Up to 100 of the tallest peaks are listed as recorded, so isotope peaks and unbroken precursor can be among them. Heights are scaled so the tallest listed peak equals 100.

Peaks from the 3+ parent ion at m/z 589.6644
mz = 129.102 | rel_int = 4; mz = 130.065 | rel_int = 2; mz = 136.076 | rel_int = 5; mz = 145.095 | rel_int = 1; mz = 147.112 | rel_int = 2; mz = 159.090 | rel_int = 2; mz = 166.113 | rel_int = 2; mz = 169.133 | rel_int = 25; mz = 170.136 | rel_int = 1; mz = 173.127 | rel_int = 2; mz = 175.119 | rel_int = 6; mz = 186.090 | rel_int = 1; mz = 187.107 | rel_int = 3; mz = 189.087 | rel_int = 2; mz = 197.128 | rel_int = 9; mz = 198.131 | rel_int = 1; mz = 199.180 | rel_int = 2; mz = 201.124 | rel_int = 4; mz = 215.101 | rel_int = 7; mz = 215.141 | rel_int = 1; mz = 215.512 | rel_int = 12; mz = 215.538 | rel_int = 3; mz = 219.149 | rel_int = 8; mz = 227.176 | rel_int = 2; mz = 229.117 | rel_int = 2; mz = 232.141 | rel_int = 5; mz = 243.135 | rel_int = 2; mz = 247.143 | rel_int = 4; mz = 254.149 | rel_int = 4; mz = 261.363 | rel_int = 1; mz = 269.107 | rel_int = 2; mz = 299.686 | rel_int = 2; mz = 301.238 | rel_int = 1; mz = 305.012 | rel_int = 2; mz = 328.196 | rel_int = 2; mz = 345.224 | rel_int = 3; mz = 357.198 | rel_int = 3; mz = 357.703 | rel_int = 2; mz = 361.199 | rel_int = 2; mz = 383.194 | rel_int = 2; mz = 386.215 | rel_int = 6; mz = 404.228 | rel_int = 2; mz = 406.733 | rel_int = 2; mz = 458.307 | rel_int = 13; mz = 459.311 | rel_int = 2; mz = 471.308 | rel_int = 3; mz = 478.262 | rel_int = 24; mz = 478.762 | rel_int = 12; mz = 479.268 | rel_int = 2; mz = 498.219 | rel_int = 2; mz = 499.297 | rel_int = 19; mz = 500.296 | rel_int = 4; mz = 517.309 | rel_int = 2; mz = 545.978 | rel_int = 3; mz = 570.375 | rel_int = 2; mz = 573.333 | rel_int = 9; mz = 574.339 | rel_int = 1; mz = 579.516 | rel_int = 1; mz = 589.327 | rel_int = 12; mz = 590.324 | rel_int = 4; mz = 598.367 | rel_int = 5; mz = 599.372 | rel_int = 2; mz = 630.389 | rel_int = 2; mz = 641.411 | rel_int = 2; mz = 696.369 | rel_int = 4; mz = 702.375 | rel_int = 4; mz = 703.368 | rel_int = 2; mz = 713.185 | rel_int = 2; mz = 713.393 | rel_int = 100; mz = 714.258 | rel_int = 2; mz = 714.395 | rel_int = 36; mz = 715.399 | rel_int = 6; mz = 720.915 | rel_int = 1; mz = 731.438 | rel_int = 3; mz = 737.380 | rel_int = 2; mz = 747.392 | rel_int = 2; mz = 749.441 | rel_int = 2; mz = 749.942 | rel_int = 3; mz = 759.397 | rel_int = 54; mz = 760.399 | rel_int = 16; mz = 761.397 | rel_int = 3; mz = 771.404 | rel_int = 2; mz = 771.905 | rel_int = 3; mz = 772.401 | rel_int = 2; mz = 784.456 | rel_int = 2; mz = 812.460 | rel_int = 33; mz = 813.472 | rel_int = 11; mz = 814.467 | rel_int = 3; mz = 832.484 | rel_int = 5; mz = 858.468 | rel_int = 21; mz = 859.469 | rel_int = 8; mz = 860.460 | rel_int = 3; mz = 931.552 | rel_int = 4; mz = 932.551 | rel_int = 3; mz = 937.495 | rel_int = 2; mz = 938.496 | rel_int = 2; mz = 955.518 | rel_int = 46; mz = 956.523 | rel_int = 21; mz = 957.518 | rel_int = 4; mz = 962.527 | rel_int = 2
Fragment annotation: 175.12 -> y(1) +R, 232.14 -> y(2) +G, 345.22 -> y(3) +L, 458.31 -> y(4) +I, 573.33 -> y(5) +D, 702.38 -> y(6) +E, 759.40 -> y(7) +G, 858.47 -> y(8) +V, 955.52 -> y(9) +P, 478.26 -> y(9)^2, 386.22 -> b(4), 499.30 -> b(5) +I, 598.37 -> b(6) +V, 299.69 -> b(6)^2, 713.39 -> b(7) +D, 357.20 -> b(7)^2, 812.46 -> b(8) +V, 406.73 -> b(8)^2, 328.20 -> y(3)-17, 696.37 -> b(7)-17, 703.37 -> b(14)-17^2, 169.13 -> internal-VP-28, 187.11 -> internal-VD-28, 197.13 -> internal-VP, 199.18 -> internal-IL-28, 201.12 -> internal-DI-28, 215.10 -> internal-VD, 227.18 -> internal-IL, 229.12 -> internal-DI, 254.15 -> internal-PVG, 383.19 -> internal-PVGE, 498.22 -> internal-PVGED, 170.14 -> internal-VP-28+i, 198.13 -> internal-VP+i, 357.70 -> b(7)^2+i, 459.31 -> y(4)+i, 478.76 -> y(9)^2+i, 479.27 -> y(9)^2+2i, 574.34 -> y(5)+i, 599.37 -> b(6)+i, 714.40 -> b(7)+i, 715.40 -> b(7)+2i, 760.40 -> y(7)+i, 761.40 -> y(7)+2i, 859.47 -> y(8)+i, 956.52 -> y(9)+i
Best hit: RTGAIVDVPVGEDILGR (99%)
Chemical formula: C76H131N23O25 | Calculated monoisotopic mass: 1765.9686 Da | Mass error: +1.5 ppm | Measured neutral mass: 1765.971 Da

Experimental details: For digestion, trypsin was used. Recorded with HCD fragmentation (instrument: Q Exactive HF-X).